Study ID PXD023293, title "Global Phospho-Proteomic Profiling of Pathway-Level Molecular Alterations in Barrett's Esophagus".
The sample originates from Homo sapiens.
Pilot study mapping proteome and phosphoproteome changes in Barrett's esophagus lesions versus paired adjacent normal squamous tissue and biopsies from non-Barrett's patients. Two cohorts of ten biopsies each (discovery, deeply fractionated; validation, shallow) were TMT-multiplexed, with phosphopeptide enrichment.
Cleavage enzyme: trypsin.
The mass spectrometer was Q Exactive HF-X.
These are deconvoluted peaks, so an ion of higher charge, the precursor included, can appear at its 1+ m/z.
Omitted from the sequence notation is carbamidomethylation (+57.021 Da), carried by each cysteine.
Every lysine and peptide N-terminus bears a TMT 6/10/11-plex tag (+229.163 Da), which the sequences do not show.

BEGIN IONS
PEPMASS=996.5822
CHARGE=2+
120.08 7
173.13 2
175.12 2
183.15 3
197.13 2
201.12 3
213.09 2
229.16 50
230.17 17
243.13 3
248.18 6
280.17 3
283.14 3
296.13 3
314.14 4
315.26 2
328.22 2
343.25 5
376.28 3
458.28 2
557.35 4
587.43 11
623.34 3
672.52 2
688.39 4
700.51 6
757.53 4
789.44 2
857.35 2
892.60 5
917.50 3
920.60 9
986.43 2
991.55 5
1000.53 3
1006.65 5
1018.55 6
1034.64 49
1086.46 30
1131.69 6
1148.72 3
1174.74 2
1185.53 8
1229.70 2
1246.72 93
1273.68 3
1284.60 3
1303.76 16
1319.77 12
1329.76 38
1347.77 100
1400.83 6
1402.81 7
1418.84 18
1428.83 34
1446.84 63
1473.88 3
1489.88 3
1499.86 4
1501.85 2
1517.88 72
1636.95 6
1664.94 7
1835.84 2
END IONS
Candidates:
1. KIGYNPDTVAFVPI, 99%
Formula: C89[13C]8H152N18[15N]2O24 | Precursor error: +0.1 ppm | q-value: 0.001 | Measured neutral mass: 1991.150 Da | Specificity: one end was not made by the enzyme | Residues the ladder does not order: P13-I14
Ion assignments: y2 (229.16), y3 (328.22), b1 (587.43), b2 (700.51), b3 (757.53), b4 (920.60), b5 (1034.64), b6 (1131.69), b7 (1246.72), b8 (1347.77), b9 (1446.84), b10 (1517.88), b11 (1664.94), b7-NH3 (1229.70), b8-H2O (1329.76), b9-H2O (1428.83), b10-H2O (1499.86), a2 (672.52), a4 (892.60), a5 (1006.65), a8 (1319.77), a9 (1418.84), a10 (1489.88), a11 (1636.95), internal TV-CO (173.13), internal VP (197.13), internal TV (201.12), internal PD (213.09), internal PDT-H2O (296.13), internal PDT (314.14), imm. F (120.08), intact tag (230.17)